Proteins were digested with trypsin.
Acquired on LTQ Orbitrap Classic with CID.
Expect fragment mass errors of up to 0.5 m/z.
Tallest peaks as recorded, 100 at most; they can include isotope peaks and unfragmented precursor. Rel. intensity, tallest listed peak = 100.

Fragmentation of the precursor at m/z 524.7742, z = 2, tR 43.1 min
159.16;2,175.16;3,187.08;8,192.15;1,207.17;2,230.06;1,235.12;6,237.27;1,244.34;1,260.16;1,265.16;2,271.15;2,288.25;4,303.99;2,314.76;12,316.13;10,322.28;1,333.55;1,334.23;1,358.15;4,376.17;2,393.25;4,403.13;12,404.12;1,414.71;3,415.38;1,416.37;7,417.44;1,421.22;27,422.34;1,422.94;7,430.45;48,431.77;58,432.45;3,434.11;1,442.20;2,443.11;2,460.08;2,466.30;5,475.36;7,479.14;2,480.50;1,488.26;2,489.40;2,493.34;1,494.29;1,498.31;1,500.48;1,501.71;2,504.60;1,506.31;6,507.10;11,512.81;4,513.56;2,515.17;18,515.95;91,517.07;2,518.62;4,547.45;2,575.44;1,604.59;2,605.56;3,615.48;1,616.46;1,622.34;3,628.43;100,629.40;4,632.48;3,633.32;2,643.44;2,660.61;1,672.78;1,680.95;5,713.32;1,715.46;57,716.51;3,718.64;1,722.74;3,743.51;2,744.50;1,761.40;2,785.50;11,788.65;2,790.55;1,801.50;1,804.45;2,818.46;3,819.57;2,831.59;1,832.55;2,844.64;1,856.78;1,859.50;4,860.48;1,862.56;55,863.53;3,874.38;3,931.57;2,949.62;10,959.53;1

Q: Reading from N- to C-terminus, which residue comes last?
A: Arginine, symbol R.

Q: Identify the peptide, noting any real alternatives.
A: VSFSPDQIR
Estimated probability: 99%

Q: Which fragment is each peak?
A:
ion	m/z
a2	159.16
y1	175.16
b2	187.08
y2	288.25
y5^2	314.76
b3-H2O	316.13
a4	393.25
b4-H2O	403.13
b4-H2O 13C	404.12
y3	416.37
y3 13C	417.44
b4	421.22
b4 13C	422.34
y7^2	431.77
y8^2	475.36
precursor-H2O^2	515.95
y5	628.43
y5 13C	629.40
b6	633.32
y6	715.46
y6 13C	716.51
y7	862.56
y7 13C	863.53
b8	874.38
y8	949.62